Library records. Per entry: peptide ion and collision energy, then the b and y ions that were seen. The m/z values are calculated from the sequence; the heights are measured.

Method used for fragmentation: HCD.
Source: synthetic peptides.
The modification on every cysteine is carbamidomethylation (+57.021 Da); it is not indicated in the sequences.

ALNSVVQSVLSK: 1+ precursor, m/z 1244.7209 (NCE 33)
234.145,26(y2)  299.171,38(b3)  347.229,29(y3)  386.203,60(b4)  485.272,100(b5)
533.329,91(y5)  584.340,78(b6)  661.388,64(y6)  712.399,39(b7)  760.456,88(y7)
799.431,31(b8)

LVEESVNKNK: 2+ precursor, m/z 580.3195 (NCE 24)
147.113,9(y1)  213.160,73(b2)  261.156,12(y2)  342.202,19(b3)  389.251,5(y3)
409.722,3(y7²⁺)  471.245,13(b4)  474.243,92(y8²⁺)  503.294,13(y4)  507.267,1(b9²⁺)
523.777,41(y9²⁺)  602.362,11(y5)  657.345,3(b6)  689.394,29(y6)  771.388,4(b7)
818.437,37(y7)  899.483,5(b8)  947.479,100(y8)  1013.526,9(b9)  1046.548,4(y9)

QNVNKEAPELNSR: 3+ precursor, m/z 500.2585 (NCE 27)
175.119,2(y1)  243.109,3(b2)  357.182,2(b6²⁺)  358.190,100(y6²⁺)  376.194,14(y3)
393.709,6(y7²⁺)  456.220,2(b4)  489.278,30(y4)  522.278,6(y9²⁺)  579.299,17(y10²⁺)
618.321,23(y5)  619.312,2(b11²⁺)  628.833,14(y11²⁺)  685.855,14(y12²⁺)  715.373,66(y6)
784.395,5(b7)  786.410,12(y7)  915.453,8(y8)

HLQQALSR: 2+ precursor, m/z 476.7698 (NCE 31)
175.119,14(y1)  251.150,54(b2)  262.151,4(y2)  375.235,3(y3)  379.209,2(b3)
446.272,10(y4)  507.267,2(b4)  574.331,22(y5)  578.305,4(b5)  691.389,3(b6)
702.389,100(y6)  815.473,68(y7)

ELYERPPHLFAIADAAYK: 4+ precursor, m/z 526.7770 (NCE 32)
147.113,37(y1)  226.629,4(y4²⁺)  243.134,9(b2)  284.142,2(y5²⁺)  310.176,60(y2)
319.661,5(y6²⁺)  376.203,2(y7²⁺)  381.213,42(y3)  394.701,2(b6²⁺)  452.250,66(y4)
511.756,27(b8²⁺)  567.277,100(y5)  568.298,44(b9²⁺)  621.325,13(y16³⁺)  638.314,98(y6)
641.833,32(b10²⁺)  659.019,2(y17³⁺)  677.351,60(b11²⁺)  691.341,4(b5)  733.893,3(b12²⁺)
751.398,10(y7)  822.436,10(y8)  826.925,4(b14²⁺)  969.504,7(y9)  1022.505,6(b8)

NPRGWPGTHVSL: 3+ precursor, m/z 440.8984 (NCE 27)
110.071,9(imm H)  132.102,21(y1)  219.134,24(y2)  306.156,26(b5²⁺)  354.682,5(b6²⁺)
355.695,100(y7²⁺)  368.204,4(b3)  383.193,3(b7²⁺)  425.226,13(b4)  455.261,7(y4)
502.246,14(b9²⁺)  551.781,7(b10²⁺)  556.309,8(y5)  595.297,23(b11²⁺)  603.823,26(y11²⁺)
611.305,100(b5)  613.330,40(y6)  710.383,91(y7)  866.427,5(b8)

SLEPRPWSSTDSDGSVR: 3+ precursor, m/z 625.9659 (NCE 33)
175.119,8(y1)  201.123,35(b2)  274.187,1(y2)  310.654,1(y6²⁺)  330.166,5(b3)
361.219,2(y3)  418.241,24(y4)  418.691,1(y8²⁺)  477.246,1(b8²⁺)  533.268,11(y5)
583.320,2(b5)  620.300,24(y6)  647.289,1(y12²⁺)  725.339,4(y13²⁺)  735.327,16(y7)
773.866,100(y14²⁺)  836.374,6(y8)  838.387,35(y15²⁺)  866.452,2(b7)  923.406,5(y9)
953.484,4(b8)  1010.439,3(y10)  1040.516,3(b9)  1256.591,1(b11)  1293.571,4(y12)